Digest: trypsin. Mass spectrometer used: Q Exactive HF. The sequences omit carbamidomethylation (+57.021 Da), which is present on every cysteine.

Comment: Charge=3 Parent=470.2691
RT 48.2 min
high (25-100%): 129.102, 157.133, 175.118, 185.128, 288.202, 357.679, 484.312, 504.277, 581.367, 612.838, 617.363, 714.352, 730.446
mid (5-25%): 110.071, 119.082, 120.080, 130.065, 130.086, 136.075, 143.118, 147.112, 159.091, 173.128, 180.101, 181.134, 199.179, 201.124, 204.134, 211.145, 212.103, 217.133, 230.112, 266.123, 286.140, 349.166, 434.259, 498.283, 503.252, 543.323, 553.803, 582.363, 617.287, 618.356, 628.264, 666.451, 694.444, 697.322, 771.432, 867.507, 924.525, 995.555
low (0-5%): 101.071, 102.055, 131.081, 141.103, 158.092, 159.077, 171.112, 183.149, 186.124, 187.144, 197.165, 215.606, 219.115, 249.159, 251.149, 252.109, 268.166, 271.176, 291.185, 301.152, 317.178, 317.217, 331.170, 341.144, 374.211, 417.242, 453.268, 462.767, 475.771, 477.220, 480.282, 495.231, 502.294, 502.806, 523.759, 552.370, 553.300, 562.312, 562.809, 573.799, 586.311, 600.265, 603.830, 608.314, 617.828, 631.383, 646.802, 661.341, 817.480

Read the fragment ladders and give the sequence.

At charge 3+, a precursor m/z of 470.2691 gives a neutral mass of 1407.785 Da.

y ladder as read from the C-terminus, with water plus a proton (19.018) as the base:
y1 175.118: +156.100 = R
y2 288.202: +113.084 = L/I
y3 417.242: +129.040 = E
y4 504.277: +87.035 = S
y5 617.363: +113.086 = L/I
y6 730.446: +113.083 = L/I
y7 867.507: +137.061 = H
y8 924.525: +57.018 = G
y9 995.555: +71.030 = A
From the final y ion to the whole peptide (MH+): 413.24 = a stretch that the mass alone does not identify

Together the steps give <gap 413.24>AGHLLSELR, with each open stretch written as its mass. Mass does not tell L from I, so L stands for either.

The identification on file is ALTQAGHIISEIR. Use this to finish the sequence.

ALTQ weighs 413.227, for the gap of 413.24.
Total: 1407.783 Da calculated, 1407.785 Da from the precursor.

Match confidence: confident
Identified fragments: 101.071 (immonium Q), 102.055 (immonium E), 110.071 (immonium H), 157.133 (a2+), 158.092 (y1-NH3+), 175.118 (y1+), 185.128 (b2+), 266.123 (internal AGH), 268.166 (b3-H2O+), 271.176 (y2-NH3+), 288.202 (y2+), 301.152 (internal TQA), 331.170 (b7-H2O++), 417.242 (y3+), 434.259 (y7++), 453.268 (b9++), 462.767 (y8++), 498.283 (y9++), 504.277 (y4+), 553.300 (y10-H2O++), 553.803 (y10-NH3++), 562.312 (y10++), 562.809 (y10++ M+1), 603.830 (y11-H2O++), 612.838 (y11++), 617.363 (y5+), 661.341 (b7-H2O+), 730.446 (y6+), 867.507 (y7+), 924.525 (y8+), 995.555 (y9+)
Likely co-fragmented peptide: KIEIPLPNEQAR (3+), giving 484.312 (b4+), 581.367 (b5+), 694.444 (b6+), 714.352 (y6+)